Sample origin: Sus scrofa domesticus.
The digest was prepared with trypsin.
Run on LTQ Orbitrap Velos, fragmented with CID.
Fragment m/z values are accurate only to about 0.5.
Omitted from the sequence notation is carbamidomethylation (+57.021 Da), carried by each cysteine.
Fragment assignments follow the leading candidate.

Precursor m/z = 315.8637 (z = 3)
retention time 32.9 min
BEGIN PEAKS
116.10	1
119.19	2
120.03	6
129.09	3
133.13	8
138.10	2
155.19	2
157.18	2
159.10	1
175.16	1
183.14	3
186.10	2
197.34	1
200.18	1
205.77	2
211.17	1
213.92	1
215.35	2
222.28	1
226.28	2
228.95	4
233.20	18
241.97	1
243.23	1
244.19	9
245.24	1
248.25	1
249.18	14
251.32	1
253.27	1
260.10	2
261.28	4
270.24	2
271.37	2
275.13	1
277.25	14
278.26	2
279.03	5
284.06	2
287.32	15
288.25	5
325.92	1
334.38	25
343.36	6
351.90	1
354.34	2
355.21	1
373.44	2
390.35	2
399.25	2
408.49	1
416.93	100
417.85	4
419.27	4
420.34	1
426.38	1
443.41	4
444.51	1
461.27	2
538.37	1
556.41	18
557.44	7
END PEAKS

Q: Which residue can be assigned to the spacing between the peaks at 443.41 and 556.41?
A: Peak-to-peak difference 113.00; matches leucine or isoleucine (L/I), residue mass 113.08.

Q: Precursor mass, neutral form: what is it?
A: Evaluating 3 × (m/z − 1.00728) gives 944.569 Da.

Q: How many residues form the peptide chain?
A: It has 8 residues.

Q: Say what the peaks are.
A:
  244.19 y2 +PK
  443.41 y4 +AK
  556.41 y5 +L
  416.93 y7^2+ +FE
  261.28 b2 +LF
  390.35 b3 +E
  334.38 y6-H2O^2+
  233.20 a2
  120.03 imm. F
  444.51 y4 M+1
  557.44 y5 M+1

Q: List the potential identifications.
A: LFELAKPK (confidence 0.99)

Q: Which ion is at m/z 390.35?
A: m/z 390.35 is identified as b3, representing the first 3 residues (LFE), charge 1+.

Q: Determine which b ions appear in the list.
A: b2 and b3.